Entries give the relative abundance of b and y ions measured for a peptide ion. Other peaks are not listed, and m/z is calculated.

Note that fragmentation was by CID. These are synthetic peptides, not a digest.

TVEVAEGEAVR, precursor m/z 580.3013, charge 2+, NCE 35
175.119	7	y1
201.123	27	b2
274.187	13	y2
330.166	29	b3
345.224	19	y3
366.188	3	y7++
429.234	31	b4
474.267	12	y4
480.243	37	y9++
500.271	21	b5
529.777	3	y10++
531.289	70	y5
629.314	25	b6
660.331	56	y6
686.336	7	b7
731.368	92	y7
815.378	10	b8
830.437	46	y8
886.415	12	b9
959.479	100	y9
985.484	20	b10

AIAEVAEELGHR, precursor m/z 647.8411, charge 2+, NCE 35
185.128	1	b2
256.166	5	b3
312.178	8	y2
369.199	31	y3
370.688	4	y6++
385.208	15	b4
406.206	2	y7++
455.741	17	y8++
482.283	23	y4
484.277	11	b5
520.262	15	y9++
555.781	83	y10++
611.326	24	y5
612.323	11	y11++
684.356	5	b7
740.369	42	y6
811.406	100	y7
813.399	16	b8
910.474	39	y8
926.483	10	b9
983.504	5	b10
1039.517	12	y9
1110.554	19	y10
1120.563	9	b11

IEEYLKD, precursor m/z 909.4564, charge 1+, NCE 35
262.140	6	y2
372.177	24	b3
375.224	12	y3
535.240	100	b4
538.287	26	y4
648.324	90	b5
667.330	63	y5
776.419	19	b6
796.372	10	y6

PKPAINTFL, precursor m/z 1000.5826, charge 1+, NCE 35
394.245	3	b4
494.261	1	y4
507.329	14	b5
607.345	3	y5
621.372	11	b6
722.420	21	b7
775.435	100	y7
869.488	75	b8
903.530	5	y8

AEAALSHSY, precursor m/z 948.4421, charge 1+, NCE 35
343.161	2	b4
406.172	28	y3
456.245	4	b5
493.204	30	y4
543.277	5	b6
606.288	16	y5
677.325	14	y6
680.336	52	b7
748.362	39	y7
767.368	100	b8
877.405	2	y8

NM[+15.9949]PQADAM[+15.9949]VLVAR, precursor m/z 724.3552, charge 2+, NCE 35
246.156	7	y2
262.086	27	b2
345.224	10	y3
458.309	7	y4
487.197	3	b4
557.377	3	y5
558.234	6	b5
593.816	83	y11++
667.334	6	y12++
673.261	4	b6
704.412	4	y6
775.449	9	y7
890.476	14	y8
891.333	7	b8
961.514	11	y9
990.402	3	b9
1089.572	2	y10
1103.486	6	b10
1186.625	100	y11
1202.554	6	b11
1273.592	2	b12

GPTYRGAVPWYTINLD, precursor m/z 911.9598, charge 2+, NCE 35
361.172	2	y3
419.193	2	b4
474.256	1	y4
575.304	4	y5
624.812	2	b11++
632.315	2	b6
675.336	4	b12++
703.352	5	b7
731.878	8	b13++
738.367	6	y6
784.399	2	y13++
788.899	19	b14++
802.421	100	b8
834.923	2	y14++
845.441	47	b15++
883.449	20	y15++
899.473	4	b9
1021.499	71	y8
1085.553	9	b10
1120.567	5	y9
1248.626	16	y11
1349.664	5	b12
1462.748	9	b13

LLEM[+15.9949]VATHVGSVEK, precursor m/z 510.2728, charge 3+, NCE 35
227.175	9	b2
378.206	1	y7++
428.730	4	y8++
456.236	2	b8++
464.248	6	y9++
519.277	3	y5
587.300	7	y11++
602.322	1	b5
618.346	2	y6
651.822	100	y12++
708.364	20	y13++
856.452	1	y8

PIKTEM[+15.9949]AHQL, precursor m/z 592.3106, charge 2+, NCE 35
211.144	8	b2
260.160	5	y2
339.239	10	b3
372.671	2	y6++
394.205	2	b7++
397.219	8	y3
440.287	7	b4
462.734	4	b8++
468.257	8	y4
487.242	64	y8++
526.763	100	b9++
543.784	14	y9++
569.329	19	b5
615.292	9	y5
716.365	5	b6
744.334	8	y6
787.402	6	b7
845.382	30	y7
924.461	22	b8
973.477	20	y8

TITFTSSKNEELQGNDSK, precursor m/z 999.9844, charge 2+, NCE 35
316.187	5	b3
349.172	7	y3
463.255	9	b4
510.236	3	y9++
520.236	52	y5
555.277	2	b10++
564.303	6	b5
619.799	2	b11++
631.305	34	y11++
648.295	21	y6
651.335	6	b6
674.821	5	y12++
718.337	5	y13++
738.367	6	b7
740.370	7	b13++
761.379	47	y7
768.881	8	b14++
825.902	3	b15++
842.395	42	y15++
866.462	13	b8
883.416	14	b16++
890.421	27	y8
892.919	100	y16++
926.932	3	b17++
949.461	12	y17++
980.505	8	b9
1019.464	15	y9
1109.547	20	b10
1133.507	76	y10
1238.590	29	b11
1261.602	21	y11
1348.634	34	y12
1351.674	24	b12
1435.666	48	y13
1479.733	22	b13
1536.754	30	b14
1650.797	7	b15
1683.782	6	y15
1765.824	38	b16
1784.830	7	y16